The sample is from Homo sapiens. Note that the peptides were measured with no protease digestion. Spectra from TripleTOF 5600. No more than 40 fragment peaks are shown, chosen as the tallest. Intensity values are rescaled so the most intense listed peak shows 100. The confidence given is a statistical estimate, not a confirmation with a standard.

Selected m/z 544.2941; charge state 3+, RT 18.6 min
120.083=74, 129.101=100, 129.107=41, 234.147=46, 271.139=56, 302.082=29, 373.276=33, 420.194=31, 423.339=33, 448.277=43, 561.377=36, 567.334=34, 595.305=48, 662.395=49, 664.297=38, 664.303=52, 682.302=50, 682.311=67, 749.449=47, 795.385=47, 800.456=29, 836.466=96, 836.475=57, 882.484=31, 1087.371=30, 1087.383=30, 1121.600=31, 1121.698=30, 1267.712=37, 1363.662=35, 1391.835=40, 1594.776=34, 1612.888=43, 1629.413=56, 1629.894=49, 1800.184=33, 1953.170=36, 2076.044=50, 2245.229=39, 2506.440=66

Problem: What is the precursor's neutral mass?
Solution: From (m/z − 1.00728) × 3 we get 1629.860 Da.

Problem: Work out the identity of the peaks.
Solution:
234.147  y2
448.277  y4
561.377  y5
662.395  y6
749.449  y7
836.475  y8
682.302  b6
795.385  b7
129.101  y1-H2O
664.297  b6-H2O

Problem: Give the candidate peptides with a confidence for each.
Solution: KDSTYSLSSTLTLSK, 99%